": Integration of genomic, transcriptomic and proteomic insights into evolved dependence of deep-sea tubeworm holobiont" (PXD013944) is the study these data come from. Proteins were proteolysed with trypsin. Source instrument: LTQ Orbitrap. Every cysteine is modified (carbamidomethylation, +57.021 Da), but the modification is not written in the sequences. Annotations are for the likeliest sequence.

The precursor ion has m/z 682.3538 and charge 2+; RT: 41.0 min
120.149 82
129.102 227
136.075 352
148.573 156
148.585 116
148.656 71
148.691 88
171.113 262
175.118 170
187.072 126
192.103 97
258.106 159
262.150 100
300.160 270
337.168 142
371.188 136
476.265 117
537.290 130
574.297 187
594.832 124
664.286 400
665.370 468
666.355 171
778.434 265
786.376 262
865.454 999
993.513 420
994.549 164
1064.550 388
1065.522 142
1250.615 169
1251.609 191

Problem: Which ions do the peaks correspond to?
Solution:
m/z 171.113: b2
m/z 175.118: y1
m/z 187.072: int(GE)
m/z 262.150: y2
m/z 300.160: b3
m/z 371.188: b4
m/z 778.434: y6
m/z 865.454: y7
m/z 993.513: y8
m/z 1064.550: y9
m/z 1250.615: y11
m/z 1251.609: y11 isotope

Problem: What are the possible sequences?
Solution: LGEAQSLQQFSR (prob. 0.99)

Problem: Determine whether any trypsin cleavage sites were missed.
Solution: No missed cleavages.

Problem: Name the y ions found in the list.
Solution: y1, y2, y6, y7, y8, y9 and y11.

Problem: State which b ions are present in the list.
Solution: b2, b3 and b4.